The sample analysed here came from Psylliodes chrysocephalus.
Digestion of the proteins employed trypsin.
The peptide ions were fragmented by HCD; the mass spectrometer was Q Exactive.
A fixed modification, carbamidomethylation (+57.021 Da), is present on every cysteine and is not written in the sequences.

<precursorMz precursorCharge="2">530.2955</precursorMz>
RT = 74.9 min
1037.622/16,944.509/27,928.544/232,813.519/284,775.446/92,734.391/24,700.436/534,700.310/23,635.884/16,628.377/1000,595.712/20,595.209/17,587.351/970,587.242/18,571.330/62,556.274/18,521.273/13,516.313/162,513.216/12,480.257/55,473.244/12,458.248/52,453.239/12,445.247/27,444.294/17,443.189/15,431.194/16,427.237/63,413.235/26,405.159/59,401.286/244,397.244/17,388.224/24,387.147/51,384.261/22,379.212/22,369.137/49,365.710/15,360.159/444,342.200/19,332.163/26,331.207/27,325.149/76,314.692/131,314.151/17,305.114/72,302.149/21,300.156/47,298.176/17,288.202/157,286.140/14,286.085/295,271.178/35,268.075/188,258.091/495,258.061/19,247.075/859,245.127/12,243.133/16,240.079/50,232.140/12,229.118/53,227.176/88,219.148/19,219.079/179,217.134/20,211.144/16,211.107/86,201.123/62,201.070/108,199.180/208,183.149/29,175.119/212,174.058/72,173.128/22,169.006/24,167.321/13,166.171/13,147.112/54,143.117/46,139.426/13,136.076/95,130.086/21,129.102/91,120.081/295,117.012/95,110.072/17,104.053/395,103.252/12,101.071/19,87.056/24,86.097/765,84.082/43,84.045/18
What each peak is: y1 +R at 175.119, y2 +L at 288.202, y3 +L at 401.286, y4 +D at 516.313, y5 +A at 587.351, y6 +I at 700.436, y7 +L at 813.519, y8 +D at 928.544, b2 +MD at 247.075, b3 +L at 360.159, b4 +I at 473.244, y2-NH3 at 271.178, y3-NH3 at 384.261, a2 at 219.079, a3 at 332.163, a4 at 445.247, LI-CO internal at 199.180, DL-CO internal at 201.123, LI internal at 227.176, DL internal at 229.118, IAD internal at 300.156, DLI internal at 342.200, immonium L/I at 86.097, immonium M at 104.053
Top candidate: MDLIADLLR
Estimated confidence: confident
Alternatives: none close
Modified residues: none | Theoretical neutral mass: 1058.5794 Da | Error: -2.8 ppm | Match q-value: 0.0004 | Species: Psylliodes chrysocephalus | Precursor neutral mass: 1058.576 Da | Stretches of unproven order: none